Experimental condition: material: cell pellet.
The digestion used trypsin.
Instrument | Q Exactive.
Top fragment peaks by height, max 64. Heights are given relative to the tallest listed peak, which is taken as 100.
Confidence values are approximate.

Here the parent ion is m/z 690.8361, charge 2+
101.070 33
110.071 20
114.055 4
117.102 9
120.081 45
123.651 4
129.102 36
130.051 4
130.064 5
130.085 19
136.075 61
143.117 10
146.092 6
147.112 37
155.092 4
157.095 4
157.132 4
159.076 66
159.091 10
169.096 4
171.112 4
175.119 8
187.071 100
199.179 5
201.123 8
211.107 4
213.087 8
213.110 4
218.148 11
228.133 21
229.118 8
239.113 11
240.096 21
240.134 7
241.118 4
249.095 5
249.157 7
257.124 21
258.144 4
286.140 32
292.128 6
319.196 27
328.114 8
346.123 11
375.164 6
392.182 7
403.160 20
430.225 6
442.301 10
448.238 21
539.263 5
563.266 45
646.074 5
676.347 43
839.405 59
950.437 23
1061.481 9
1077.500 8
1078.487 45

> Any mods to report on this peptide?
Nope.

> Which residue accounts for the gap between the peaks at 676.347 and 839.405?
Measured gap 163.058 versus residue mass 163.063: a match to tyrosine (Y).

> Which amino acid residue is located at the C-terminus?
Lysine (K)

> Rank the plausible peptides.
DAVQQYIDETAK
P(correct): 0.99

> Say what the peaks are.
{"147.112": "y1 +K", "218.148": "y2 +A", "319.196": "y3 +T", "448.238": "y4 +E", "563.266": "y5 +D", "676.347": "y6 +I", "839.405": "y7 +Y", "187.071": "b2 +DA", "286.140": "b3 +V", "129.102": "y1-H2O", "130.085": "y1-NH3", "201.123": "y2-NH3", "430.225": "y4-H2O", "950.437": "y8-NH3", "1078.487": "y9-NH3", "539.263": "y9-H2O²⁺", "159.076": "a2", "258.144": "a3", "143.117": "internal AV-CO", "171.112": "internal AV", "228.133": "internal VQ", "229.118": "internal ID", "257.124": "internal QQ", "292.128": "internal QY", "328.114": "internal DET-H2O", "346.123": "internal DET", "392.182": "internal YID", "101.070": "Q immonium", "136.075": "Y immonium"}

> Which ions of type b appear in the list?
b2 and b3.

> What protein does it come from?
Leucine--tRNA ligase (leuS, A0AA87NR26, Treponema medium), residues 281 to 292.

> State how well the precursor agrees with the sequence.
The theoretical m/z is 690.8357, which gives an error of +0.6 ppm.